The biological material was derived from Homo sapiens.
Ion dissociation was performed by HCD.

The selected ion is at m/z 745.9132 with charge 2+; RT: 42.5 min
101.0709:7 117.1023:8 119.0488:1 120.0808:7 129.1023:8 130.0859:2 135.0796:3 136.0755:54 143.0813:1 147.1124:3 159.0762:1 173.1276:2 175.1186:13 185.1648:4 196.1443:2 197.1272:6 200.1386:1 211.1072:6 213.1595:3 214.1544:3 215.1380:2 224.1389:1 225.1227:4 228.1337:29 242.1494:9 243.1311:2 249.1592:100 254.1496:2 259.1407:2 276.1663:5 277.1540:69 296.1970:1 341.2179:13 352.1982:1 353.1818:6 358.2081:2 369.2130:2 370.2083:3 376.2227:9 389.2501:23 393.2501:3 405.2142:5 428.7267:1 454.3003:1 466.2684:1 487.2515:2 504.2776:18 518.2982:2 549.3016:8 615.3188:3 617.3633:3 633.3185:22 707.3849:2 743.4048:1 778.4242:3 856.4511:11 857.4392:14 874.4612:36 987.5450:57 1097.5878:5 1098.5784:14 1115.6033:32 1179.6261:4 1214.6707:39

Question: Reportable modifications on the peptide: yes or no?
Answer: Modifications to report: none.

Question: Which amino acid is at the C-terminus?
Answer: The residue is arginine (R).

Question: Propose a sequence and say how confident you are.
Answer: YIVQLQIEDLTR [0.99]

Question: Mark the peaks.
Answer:
ion	m/z
immonium Q	101.0709
immonium Y	136.0755
y1	175.1186
internal-IV-CO	185.1648
internal-LT-H2O	197.1272
internal-VQ-CO	200.1386
internal-IV	213.1595
internal-QL-CO	214.1544
internal-LT	215.1380
internal-IE-H2O	225.1227
internal-VQ	228.1337
internal-QL	242.1494
internal-IE	243.1311
a2	249.1592
b2-H2O	259.1407
y2	276.1663
b2	277.1540
internal-IVQ	341.2179
b3-H2O	358.2081
internal-QLQ	370.2083
b3	376.2227
y3	389.2501
y7-H2O^2	428.7267
internal-IVQL	454.3003
b4-NH3	487.2515
b4	504.2776
y9-H2O^2	549.3016
b5	617.3633
y5	633.3185
y7-H2O	856.4511
y7-NH3	857.4392
y7	874.4612
b8	987.5450
y9-H2O	1097.5878
y9-NH3	1098.5784
y9	1115.6033
y10	1214.6707

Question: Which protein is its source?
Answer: Splicing factor 1 (SF1, Q15637), residues 52 to 63.

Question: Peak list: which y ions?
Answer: y1, y2, y3, y5, y7, y9 and y10.

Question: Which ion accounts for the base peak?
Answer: The peak at m/z 249.1592 is assigned to a2, which represents the first 2 residues (YI), charge 1+, minus CO.

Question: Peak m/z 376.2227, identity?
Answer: That peak, m/z 376.2227, is b3: the first 3 residues (YIV), charge 1+.